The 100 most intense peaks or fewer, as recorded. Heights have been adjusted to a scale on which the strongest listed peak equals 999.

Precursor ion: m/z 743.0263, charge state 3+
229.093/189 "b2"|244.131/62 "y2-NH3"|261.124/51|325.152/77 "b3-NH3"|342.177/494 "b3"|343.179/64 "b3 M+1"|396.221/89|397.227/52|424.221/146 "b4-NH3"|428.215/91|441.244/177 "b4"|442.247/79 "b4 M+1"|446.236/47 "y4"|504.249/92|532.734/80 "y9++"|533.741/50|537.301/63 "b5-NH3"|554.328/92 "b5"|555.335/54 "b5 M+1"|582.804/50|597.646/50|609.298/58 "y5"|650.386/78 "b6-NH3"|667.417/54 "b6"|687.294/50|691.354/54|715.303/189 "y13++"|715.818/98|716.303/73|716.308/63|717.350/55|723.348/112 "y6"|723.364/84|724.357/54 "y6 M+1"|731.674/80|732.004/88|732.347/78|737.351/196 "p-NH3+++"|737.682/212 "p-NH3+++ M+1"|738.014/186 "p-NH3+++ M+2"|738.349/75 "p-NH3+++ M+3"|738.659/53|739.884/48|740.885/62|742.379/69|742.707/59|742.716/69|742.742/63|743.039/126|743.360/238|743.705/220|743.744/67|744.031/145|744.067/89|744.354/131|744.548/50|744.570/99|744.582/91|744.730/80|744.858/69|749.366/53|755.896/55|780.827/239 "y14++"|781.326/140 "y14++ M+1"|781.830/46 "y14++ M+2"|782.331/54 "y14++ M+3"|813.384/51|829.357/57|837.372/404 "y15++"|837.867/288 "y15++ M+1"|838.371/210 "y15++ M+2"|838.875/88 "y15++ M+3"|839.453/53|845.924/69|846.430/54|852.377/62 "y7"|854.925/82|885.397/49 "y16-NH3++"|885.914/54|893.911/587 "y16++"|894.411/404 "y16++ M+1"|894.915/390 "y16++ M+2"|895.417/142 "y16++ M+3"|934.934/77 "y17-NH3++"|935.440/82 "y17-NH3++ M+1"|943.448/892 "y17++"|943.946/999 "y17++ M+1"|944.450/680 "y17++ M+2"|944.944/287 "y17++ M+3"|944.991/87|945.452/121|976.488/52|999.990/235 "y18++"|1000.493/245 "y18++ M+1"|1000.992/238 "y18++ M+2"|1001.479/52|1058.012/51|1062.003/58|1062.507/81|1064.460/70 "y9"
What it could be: {"NNIVLLMGHGNPDENYNANK": "99%"}
Formula: C94H147N29O32S
Precursor error: +3.7 ppm
Backbone bonds with an ion: 11 of 19
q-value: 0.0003
Order not shown by the fragments: G8-N11, P12-D13, N17-K20

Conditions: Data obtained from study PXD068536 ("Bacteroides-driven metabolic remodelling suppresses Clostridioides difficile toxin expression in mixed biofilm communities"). Sampled organism(s): Phocaeicola dorei CL02T00C15. The sample was digested using trypsin. What were the spectra measured on? timsTOF Pro.